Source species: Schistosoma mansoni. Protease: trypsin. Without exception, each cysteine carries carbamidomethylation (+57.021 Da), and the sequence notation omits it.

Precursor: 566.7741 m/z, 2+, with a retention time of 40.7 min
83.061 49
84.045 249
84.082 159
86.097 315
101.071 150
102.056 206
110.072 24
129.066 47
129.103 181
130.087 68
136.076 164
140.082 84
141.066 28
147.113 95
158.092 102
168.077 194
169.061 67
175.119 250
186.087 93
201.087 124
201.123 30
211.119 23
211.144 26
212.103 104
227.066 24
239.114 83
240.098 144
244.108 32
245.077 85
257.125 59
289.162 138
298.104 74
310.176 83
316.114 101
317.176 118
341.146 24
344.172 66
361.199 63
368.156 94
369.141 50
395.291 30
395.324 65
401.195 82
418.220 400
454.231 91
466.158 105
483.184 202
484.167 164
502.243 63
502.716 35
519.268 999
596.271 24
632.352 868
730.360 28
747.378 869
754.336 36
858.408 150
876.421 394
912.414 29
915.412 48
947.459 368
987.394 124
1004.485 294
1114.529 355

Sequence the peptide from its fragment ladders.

At charge 2+, a precursor m/z of 566.7741 gives a neutral mass of 1131.534 Da.

y ions: C-terminus first, starting mass water plus a proton (19.018):
y1 175.119: +156.101 = R
y2 361.199: +186.080 = W
y3 418.220: +57.021 = G
y4 519.268: +101.048 = T
y5 632.352: +113.084 = L/I
y6 747.378: +115.026 = D
y7 876.421: +129.043 = E
y8 947.459: +71.038 = A
y9 1004.485: +57.026 = G
The last y ion falls 128.06 short of MH+, which corresponds to Q

b ions: N-terminus first, starting mass one proton (1.007):
b2 186.087: +185.080 = a gap consistent with A + N, or G + Q
b3 257.125: +71.038 = A

So the match is QGAEDITGWR, and its mass works out to 1131.531 Da. The steps do not tell L from I, so the letters chosen there are not shown by the ladders.

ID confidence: confident, 99%
Ions assigned: [(84.045, "imm(E-H2O)"), (86.097, "imm(L/I)"), (101.071, "a1"), (102.056, "imm(E)"), (129.066, "internal-GA"), (158.092, "a2"), (168.077, "b2-H2O"), (169.061, "b2-NH3"), (175.119, "y1"), (186.087, "b2"), (201.087, "internal-AE"), (227.066, "internal-ED-H2O"), (239.114, "b3-H2O"), (240.098, "b3-NH3"), (244.108, "internal-GW"), (245.077, "internal-ED"), (257.125, "b3"), (298.104, "internal-AED-H2O"), (316.114, "internal-AED"), (344.172, "y2-NH3"), (361.199, "y2"), (368.156, "b4-H2O"), (369.141, "b4-NH3"), (401.195, "y3-NH3"), (418.220, "y3"), (483.184, "b5-H2O"), (484.167, "b5-NH3"), (502.243, "y4-NH3"), (519.268, "y4"), (596.271, "b6-H2O"), (632.352, "y5"), (747.378, "y6"), (754.336, "b8-H2O"), (858.408, "y7-H2O"), (876.421, "y7"), (947.459, "y8"), (1004.485, "y9")]